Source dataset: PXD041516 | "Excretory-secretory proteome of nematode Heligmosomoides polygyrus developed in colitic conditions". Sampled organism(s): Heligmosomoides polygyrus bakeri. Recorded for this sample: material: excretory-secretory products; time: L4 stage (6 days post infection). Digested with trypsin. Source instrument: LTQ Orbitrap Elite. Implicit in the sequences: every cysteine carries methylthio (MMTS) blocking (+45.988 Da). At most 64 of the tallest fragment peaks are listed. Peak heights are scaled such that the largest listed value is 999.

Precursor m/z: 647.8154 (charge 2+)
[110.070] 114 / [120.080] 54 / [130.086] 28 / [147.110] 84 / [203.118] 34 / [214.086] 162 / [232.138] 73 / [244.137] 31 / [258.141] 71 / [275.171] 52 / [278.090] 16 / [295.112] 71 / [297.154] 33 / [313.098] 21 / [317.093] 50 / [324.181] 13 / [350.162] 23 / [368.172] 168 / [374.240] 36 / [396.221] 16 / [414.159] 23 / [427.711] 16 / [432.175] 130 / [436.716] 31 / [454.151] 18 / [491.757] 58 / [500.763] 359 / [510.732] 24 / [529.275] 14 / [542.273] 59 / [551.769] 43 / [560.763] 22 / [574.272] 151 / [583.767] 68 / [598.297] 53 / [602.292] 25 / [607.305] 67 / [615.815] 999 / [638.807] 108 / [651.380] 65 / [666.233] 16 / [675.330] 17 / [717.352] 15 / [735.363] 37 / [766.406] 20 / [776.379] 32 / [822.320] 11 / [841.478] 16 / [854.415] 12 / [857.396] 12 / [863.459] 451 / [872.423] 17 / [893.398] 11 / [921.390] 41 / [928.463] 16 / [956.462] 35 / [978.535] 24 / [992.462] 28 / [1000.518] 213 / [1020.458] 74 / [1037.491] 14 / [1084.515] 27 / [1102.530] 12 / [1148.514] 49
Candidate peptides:
* FM[Oxidation]HPDGVVVQK, carrying a sodium ion in place of a proton (+21.982 Da) at an undetermined site - strong, 90%
Source protein: SnoaL-like domain-containing protein (HPBE_LOCUS351, A0A183F2I9) | Taxon: Heligmosomoides polygyrus | Precursor neutral mass: 1293.616 Da
Ions assigned: 275.171 y2; 374.240 y3; 766.406 y7; 863.459 y8; 1000.518 y9; 500.763 y9^2; 295.112 b2; 666.233 b5; 822.320 b7; 921.390 b8; 1020.458 b9; 510.732 b9^2; 1148.514 b10; 130.086 y1-NH3; 491.757 y9-H2O^2; 368.172 b3-CH4SO; 414.159 b3-H2O; 857.396 b8-CH4SO; 956.462 b9-CH4SO; 1084.515 b10-CH4SO; 893.398 a8; 992.462 a9; 615.815 parent-CH4SO^2; 638.807 parent-H2O^2; 110.070 imm(H); 120.080 imm(F)